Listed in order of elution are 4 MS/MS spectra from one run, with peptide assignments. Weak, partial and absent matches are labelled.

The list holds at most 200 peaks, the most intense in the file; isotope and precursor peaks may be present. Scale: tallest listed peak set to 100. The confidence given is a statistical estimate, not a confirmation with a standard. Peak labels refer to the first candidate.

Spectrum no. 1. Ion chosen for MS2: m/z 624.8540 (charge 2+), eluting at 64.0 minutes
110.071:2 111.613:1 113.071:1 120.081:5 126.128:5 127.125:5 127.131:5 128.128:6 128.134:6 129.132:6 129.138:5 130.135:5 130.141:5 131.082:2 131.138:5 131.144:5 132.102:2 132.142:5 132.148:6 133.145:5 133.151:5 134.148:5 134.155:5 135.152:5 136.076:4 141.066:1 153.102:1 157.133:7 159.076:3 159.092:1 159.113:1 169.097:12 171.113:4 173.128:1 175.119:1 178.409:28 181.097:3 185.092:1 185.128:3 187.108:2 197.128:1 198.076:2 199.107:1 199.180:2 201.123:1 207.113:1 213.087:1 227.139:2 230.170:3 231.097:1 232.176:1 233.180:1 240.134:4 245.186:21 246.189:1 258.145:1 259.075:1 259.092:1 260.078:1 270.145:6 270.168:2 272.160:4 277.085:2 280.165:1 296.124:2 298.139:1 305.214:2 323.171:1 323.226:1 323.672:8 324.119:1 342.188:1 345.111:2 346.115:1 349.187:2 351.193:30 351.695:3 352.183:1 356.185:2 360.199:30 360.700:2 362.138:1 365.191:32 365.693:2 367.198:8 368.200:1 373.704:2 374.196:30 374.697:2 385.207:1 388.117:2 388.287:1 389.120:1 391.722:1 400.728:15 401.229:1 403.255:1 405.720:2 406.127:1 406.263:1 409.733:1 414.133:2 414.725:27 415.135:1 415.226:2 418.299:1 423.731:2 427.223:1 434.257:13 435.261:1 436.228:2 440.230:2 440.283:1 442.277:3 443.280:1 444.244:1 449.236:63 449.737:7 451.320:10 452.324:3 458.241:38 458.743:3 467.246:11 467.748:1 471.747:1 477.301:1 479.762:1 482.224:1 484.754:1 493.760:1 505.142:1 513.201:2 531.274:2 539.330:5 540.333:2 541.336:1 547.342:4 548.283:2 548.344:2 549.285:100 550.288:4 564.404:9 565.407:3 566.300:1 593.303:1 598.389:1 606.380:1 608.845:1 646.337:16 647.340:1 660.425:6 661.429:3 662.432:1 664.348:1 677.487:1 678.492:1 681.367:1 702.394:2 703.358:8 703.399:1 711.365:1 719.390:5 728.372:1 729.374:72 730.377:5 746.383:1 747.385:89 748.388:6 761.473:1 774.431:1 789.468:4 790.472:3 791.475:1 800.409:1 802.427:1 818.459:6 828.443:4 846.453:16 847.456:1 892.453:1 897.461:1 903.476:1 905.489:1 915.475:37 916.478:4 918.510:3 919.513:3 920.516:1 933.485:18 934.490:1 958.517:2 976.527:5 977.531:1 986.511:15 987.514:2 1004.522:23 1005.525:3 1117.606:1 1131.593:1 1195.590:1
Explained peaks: 245.186 y2, 403.255 y4, 434.257 b1, 549.285 b2, 646.337 b3, 747.385 b4, 846.453 b5, 933.485 b6, 1004.522 b7, 1117.606 b8, 531.274 b2-H2O, 729.374 b4-H2O, 828.443 b5-H2O, 915.475 b6-H2O, 986.511 b7-H2O, 406.263 a1, 719.390 a4, 818.459 a5, 905.489 a6, 976.527 a7, 131.082 internal SA-CO, 141.066 internal SA-H2O, 157.133 internal AL-CO, 159.076 internal SA, 159.113 internal VS-CO, 169.097 internal VS-H2O, 171.113 internal PT-CO, 173.128 internal TV-CO, 181.097 internal PT-H2O, 185.092 internal DP-CO, 185.128 internal AL, 187.108 internal VS, 199.107 internal PT, 201.123 internal TV, 213.087 internal DP, 240.134 internal VSA-H2O, 258.145 internal VSA, 272.160 internal SAL, 385.207 internal PTVS, 305.214 tag ion, 126.128 reporter, 127.125 reporter, 127.131 reporter, 128.128 reporter, 128.134 reporter, 129.132 reporter, 129.138 reporter, 130.135 reporter, 130.141 reporter, 131.138 reporter, 131.144 reporter, 132.142 reporter, 132.148 reporter, 133.145 reporter, 133.151 reporter, 134.148 reporter, 134.155 reporter, 135.152 reporter, 246.189 y2 isotope, 435.261 b1 isotope, 550.288 b2 isotope, 647.340 b3 isotope, 730.377 b4-H2O isotope, 748.388 b4 isotope, 847.456 b5 isotope, 916.478 b6-H2O isotope, 934.490 b6 isotope, 977.531 a7 isotope, 987.514 b7-H2O isotope, 1005.525 b7 isotope
Proposed sequence: [TMTpro]-EDPTVSALL
Est. probability: 99%
Mods: a TMTpro tag on the N-terminus; Order not fixed by the main ion series: none

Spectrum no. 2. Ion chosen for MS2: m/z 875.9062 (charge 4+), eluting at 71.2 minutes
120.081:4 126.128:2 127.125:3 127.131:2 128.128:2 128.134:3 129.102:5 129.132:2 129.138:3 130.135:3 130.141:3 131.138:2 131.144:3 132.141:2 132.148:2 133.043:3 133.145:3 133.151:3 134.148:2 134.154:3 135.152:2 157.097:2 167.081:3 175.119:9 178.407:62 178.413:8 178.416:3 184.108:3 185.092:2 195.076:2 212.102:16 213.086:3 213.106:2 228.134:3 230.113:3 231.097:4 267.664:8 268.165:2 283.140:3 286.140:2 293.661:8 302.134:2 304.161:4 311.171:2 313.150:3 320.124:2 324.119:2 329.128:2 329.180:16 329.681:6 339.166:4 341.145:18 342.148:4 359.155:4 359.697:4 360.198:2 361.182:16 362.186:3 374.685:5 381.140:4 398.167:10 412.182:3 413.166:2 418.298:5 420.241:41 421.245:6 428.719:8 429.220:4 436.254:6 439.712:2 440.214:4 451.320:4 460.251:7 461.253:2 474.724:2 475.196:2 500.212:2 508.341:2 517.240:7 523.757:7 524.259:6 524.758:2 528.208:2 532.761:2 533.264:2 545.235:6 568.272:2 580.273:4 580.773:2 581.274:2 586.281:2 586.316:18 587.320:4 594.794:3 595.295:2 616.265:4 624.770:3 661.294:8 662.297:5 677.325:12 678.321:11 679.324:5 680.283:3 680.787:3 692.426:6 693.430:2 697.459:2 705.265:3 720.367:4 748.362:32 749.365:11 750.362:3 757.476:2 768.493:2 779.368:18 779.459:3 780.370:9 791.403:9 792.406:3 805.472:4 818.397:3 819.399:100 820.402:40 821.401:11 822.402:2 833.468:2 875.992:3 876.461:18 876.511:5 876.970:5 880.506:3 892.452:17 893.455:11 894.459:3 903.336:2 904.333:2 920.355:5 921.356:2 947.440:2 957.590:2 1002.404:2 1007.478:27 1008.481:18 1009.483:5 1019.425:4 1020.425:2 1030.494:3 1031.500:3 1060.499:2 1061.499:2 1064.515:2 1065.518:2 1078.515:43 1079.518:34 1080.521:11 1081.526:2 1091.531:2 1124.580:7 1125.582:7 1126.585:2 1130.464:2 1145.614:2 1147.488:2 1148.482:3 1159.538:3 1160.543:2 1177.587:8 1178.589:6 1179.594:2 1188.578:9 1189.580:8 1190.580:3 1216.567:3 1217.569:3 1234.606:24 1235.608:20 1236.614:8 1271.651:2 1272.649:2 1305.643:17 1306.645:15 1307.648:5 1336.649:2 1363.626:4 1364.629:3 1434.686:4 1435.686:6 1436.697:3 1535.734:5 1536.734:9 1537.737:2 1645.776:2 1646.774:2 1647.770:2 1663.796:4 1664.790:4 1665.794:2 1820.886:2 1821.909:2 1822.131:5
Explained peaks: 175.119 y1, 304.161 y2, 361.182 y3, 460.251 y4, 779.368 y6, 892.452 y7, 1007.478 y8, 1078.515 y9, 1177.587 y10, 1234.606 y11, 1305.643 y12, 1434.686 y13, 1535.734 y14, 1663.796 y15, 420.241 b1, 677.325 b3, 748.362 b4, 819.399 b5, 1030.494 b7, 1159.538 b8, 1216.567 b9, 1363.626 b10, 661.294 y5-NH3, 1060.499 y9-H2O, 1217.569 y11-NH3, 1645.776 y15-H2O, 720.367 a4, 791.403 a5, 129.102 internal GV-CO, 157.097 internal GV, 184.108 internal PN-CO, 212.102 internal PN, 213.086 internal TE-H2O, 228.134 internal VQ, 230.113 internal QT, 231.097 internal TE, 283.140 internal APN, 286.140 internal VAD, 302.134 internal TEA, 311.171 internal VQT-H2O, 320.124 internal TW[Dioxidation], 329.128 internal PC[Carbamidomethyl]A, 329.180 internal VQT, 341.145 internal PNE, 359.155 internal QTE, 398.167 internal PNEG, 412.182 internal APNE, 545.235 internal PNEGF, 705.265 internal PNEGFC[Carbamidomethyl], 120.081 imm(F), 133.043 imm(C(cam)), 126.128 reporter, 127.125 reporter, 127.131 reporter, 128.128 reporter, 128.134 reporter, 129.132 reporter, 129.138 reporter, 130.135 reporter, 130.141 reporter, 131.138 reporter, 131.144 reporter, 132.141 reporter, 132.148 reporter, 133.145 reporter, 133.151 reporter, 134.148 reporter, 134.154 reporter, 135.152 reporter, 213.106 internal PN isotope, 342.148 internal PNE isotope, 362.186 y3 isotope, 421.245 b1 isotope, 461.253 y4 isotope, 662.297 y5-NH3 isotope, 749.365 b4 isotope, 750.362 b4 2nd isotope, 780.370 y6 isotope, 792.406 a5 isotope, 820.402 b5 isotope, 821.401 b5 2nd isotope, 822.402 b5 3rd isotope, 893.455 y7 isotope, 894.459 y7 2nd isotope, 1008.481 y8 isotope, 1009.483 y8 2nd isotope, 1031.500 b7 isotope, 1061.499 y9-H2O isotope, 1079.518 y9 isotope, 1080.521 y9 2nd isotope, 1081.526 y9 3rd isotope, 1160.543 b8 isotope, 1178.589 y10 isotope, 1179.594 y10 2nd isotope, 1235.608 y11 isotope, 1236.614 y11 2nd isotope, 1306.645 y12 isotope, 1307.648 y12 2nd isotope, 1364.629 b10 isotope, 1435.686 y13 isotope, 1436.697 y13 2nd isotope, 1536.734 y14 isotope, 1537.737 y14 2nd isotope, 1646.774 y15-H2O isotope, 1647.770 y15-H2O 2nd isotope, 1664.790 y15 isotope, 1665.794 y15 2nd isotope
Proposed sequence: [TMTpro]-DPC[Carbamidomethyl]AAPNEGFC[Carbamidomethyl]SAGVQTEAGVADLTW[Dioxidation]VGER
Est. probability: 90%
Mods: a TMTpro tag on the N-terminus, carbamidomethylation on C3, carbamidomethylation on C11 and dioxidation on W26; Order not fixed by the main ion series: P2-C3, P6-N7, C11-V15, T25-W26

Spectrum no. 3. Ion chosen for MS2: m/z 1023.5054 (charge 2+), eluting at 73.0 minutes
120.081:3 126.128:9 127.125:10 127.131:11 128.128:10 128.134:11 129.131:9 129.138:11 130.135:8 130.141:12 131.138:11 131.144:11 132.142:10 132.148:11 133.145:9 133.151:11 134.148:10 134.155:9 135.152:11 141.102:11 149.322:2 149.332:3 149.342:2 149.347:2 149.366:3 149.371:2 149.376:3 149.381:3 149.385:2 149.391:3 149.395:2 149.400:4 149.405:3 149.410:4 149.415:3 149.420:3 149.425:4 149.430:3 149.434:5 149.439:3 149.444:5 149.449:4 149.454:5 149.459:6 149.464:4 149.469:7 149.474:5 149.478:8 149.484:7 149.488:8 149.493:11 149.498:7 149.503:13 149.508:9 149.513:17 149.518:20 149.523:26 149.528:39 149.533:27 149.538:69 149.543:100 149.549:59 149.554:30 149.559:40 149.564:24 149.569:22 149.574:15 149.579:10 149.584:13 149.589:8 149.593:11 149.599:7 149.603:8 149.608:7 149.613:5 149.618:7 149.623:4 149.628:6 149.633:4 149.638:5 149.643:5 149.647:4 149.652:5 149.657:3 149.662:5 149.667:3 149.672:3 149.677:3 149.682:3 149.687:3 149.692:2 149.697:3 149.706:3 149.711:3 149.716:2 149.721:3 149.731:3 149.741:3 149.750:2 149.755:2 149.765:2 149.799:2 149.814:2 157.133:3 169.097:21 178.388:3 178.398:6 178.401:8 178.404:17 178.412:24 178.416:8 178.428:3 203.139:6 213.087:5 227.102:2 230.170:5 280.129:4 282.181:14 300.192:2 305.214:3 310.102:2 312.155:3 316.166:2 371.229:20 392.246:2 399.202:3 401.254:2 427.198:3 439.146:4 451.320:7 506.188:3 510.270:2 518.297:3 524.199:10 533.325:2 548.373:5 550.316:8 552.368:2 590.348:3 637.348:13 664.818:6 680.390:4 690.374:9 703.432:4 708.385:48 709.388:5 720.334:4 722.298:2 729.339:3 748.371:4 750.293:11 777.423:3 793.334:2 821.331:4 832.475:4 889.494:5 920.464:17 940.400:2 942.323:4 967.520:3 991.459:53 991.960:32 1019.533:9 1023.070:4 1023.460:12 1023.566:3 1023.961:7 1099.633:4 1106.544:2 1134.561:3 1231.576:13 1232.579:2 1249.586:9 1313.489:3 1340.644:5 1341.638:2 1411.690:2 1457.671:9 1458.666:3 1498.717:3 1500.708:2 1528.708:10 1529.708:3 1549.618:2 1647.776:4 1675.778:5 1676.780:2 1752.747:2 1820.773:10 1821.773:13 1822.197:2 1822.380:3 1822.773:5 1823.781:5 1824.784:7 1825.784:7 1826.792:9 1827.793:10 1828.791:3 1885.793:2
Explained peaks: 203.139 y2, 371.229 y4, 518.297 y5, 392.246 b1, 550.316 b3, 637.348 b4, 708.385 b5, 920.464 b7, 1019.533 b8, 1134.561 b9, 1231.576 b10, 1457.671 b12, 1528.708 b13, 1675.778 b14, 690.374 b5-H2O, 680.390 a5, 1500.708 a13, 1647.776 a14, 120.081 imm(F), 305.214 tag ion, 126.128 reporter, 127.125 reporter, 127.131 reporter, 128.128 reporter, 128.134 reporter, 129.131 reporter, 129.138 reporter, 130.135 reporter, 130.141 reporter, 131.138 reporter, 131.144 reporter, 132.142 reporter, 132.148 reporter, 133.145 reporter, 133.151 reporter, 134.148 reporter, 134.155 reporter, 135.152 reporter, 709.388 b5 isotope, 1232.579 b10 isotope, 1458.666 b12 isotope, 1529.708 b13 isotope, 1676.780 b14 isotope
Proposed sequence: [TMTpro]-SSASAPDVDD[Dehydrated]PEAFPALA
Est. probability: 30%
Lower-ranked matches: [TMTpro]-SSASAPDVDDPE[Dehydrated]AFPALA, probability 5%

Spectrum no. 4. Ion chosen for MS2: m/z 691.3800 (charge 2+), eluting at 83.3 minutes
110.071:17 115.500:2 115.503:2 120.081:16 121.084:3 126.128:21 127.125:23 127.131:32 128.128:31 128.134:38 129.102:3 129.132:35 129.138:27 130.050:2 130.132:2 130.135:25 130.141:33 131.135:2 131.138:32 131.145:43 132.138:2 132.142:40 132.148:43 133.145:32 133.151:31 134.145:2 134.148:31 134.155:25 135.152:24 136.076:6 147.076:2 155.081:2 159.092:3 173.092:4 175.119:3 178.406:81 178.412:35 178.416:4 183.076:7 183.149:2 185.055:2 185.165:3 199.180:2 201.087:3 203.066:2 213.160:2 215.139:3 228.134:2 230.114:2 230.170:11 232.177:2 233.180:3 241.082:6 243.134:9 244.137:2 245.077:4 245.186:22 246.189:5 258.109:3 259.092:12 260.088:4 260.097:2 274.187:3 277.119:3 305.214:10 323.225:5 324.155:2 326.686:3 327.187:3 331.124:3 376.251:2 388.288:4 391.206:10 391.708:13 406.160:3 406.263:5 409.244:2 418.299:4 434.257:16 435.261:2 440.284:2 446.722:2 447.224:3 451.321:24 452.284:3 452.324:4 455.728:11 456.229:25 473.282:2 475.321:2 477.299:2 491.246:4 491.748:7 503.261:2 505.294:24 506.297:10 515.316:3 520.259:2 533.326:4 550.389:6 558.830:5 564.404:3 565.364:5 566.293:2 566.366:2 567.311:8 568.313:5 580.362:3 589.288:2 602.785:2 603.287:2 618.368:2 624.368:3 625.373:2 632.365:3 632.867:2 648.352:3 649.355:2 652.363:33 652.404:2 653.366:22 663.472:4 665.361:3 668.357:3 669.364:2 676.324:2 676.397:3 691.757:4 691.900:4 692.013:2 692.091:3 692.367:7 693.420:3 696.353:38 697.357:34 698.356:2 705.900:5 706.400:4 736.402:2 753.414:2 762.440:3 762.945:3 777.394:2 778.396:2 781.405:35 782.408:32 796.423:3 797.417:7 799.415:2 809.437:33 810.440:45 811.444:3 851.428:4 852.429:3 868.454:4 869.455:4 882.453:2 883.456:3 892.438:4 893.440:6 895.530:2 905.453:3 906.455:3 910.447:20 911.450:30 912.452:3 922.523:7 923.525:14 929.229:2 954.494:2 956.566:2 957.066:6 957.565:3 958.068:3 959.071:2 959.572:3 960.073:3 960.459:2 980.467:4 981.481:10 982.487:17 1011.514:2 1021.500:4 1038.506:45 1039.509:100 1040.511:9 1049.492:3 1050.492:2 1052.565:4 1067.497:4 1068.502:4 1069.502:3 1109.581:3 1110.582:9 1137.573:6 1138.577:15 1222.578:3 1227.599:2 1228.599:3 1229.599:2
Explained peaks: 245.186 y2, 434.257 b1, 505.294 b2, 652.363 b3, 781.405 b4, 910.447 b5, 981.481 b6, 1038.506 b7, 1137.573 b8, 892.438 b5-H2O, 406.263 a1, 477.299 a2, 624.368 a3, 753.414 a4, 882.453 a5, 1109.581 a8, 228.134 internal AGV, 258.109 internal EAG, 406.160 internal FEE, 120.081 imm(F), 305.214 tag ion, 126.128 reporter, 127.125 reporter, 127.131 reporter, 128.128 reporter, 128.134 reporter, 129.132 reporter, 129.138 reporter, 130.132 reporter, 130.135 reporter, 130.141 reporter, 131.135 reporter, 131.138 reporter, 131.145 reporter, 132.138 reporter, 132.142 reporter, 132.148 reporter, 133.145 reporter, 133.151 reporter, 134.145 reporter, 134.148 reporter, 134.155 reporter, 135.152 reporter, 121.084 imm(F) isotope, 246.189 y2 isotope, 435.261 b1 isotope, 506.297 b2 isotope, 625.373 a3 isotope, 653.366 b3 isotope, 782.408 b4 isotope
Proposed sequence: [TMTpro]-EAFEEAGVLL
Est. probability: 99%
Mods: a TMTpro tag on the N-terminus; Order not fixed by the main ion series: none

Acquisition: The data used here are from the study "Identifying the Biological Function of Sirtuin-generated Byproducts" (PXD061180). Source species: Homo sapiens. The sample: strain: HCT116; material: cell lysate; extract: soluble fraction after 48-58 °C heat gradient; multiplexed treatments: water control, O-acetyl-ADP-ribose, ADP-ribose, nicotinamide, NAD, AMP (1 mM each). Digestion was done with trypsin. Run on Orbitrap Fusion Lumos, fragmented with HCD.